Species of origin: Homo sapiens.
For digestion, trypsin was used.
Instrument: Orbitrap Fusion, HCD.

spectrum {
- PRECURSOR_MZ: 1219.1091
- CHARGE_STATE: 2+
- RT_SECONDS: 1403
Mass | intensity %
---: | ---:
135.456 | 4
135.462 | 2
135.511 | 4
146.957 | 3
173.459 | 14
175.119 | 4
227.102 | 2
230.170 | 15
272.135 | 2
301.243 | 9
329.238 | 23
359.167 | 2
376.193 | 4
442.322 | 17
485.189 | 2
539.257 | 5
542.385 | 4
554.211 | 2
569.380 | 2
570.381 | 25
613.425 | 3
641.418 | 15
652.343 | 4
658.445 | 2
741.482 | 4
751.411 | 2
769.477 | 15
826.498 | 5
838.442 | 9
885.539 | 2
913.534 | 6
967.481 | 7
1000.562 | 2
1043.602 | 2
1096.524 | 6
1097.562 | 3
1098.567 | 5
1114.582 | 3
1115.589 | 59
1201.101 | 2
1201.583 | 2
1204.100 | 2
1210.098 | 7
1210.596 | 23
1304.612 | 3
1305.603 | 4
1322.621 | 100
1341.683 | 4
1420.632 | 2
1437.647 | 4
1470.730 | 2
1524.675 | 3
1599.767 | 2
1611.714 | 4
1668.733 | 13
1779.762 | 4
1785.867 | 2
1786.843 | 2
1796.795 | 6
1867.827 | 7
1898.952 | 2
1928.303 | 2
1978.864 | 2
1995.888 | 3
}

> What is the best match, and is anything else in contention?
(tmt)-VLQAQGSSDPEEESVLYSNR (prob. 99%)

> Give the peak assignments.
mz,ion
1322.621,y11
1115.589,b9
570.381,b3
1210.596,precursor-NH3++
329.238,b1
442.322,b2
641.418,b4
769.477,b5
230.170,cleaved tag
1668.733,y15
838.442,y7
301.243,a1
1210.098,precursor-H2O++
967.481,y8
1867.827,y17
1096.524,y9
913.534,b7
1796.795,y16
826.498,b6
1098.567,b9-NH3
539.257,y4
652.343,y5
376.193,y3
1437.647,y12
1305.603,y11-NH3
175.119,y1
1779.762,y16-NH3
542.385,a3
1341.683,b11
741.482,a5
1611.714,y14
1995.888,y18
1304.612,y11-H2O
1524.675,y13
613.425,a4
1599.767,b13
1000.562,b8
751.411,y6
1420.632,y12-NH3
1470.730,b12
1785.867,b15
485.189,int PEEE
359.167,y3-NH3
272.135,y2-NH3
227.102,int PE
1978.864,y18-NH3
1898.952,b16
885.539,a7

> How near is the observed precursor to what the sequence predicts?
+2.7 ppm, based on a calculated m/z of 1219.1059.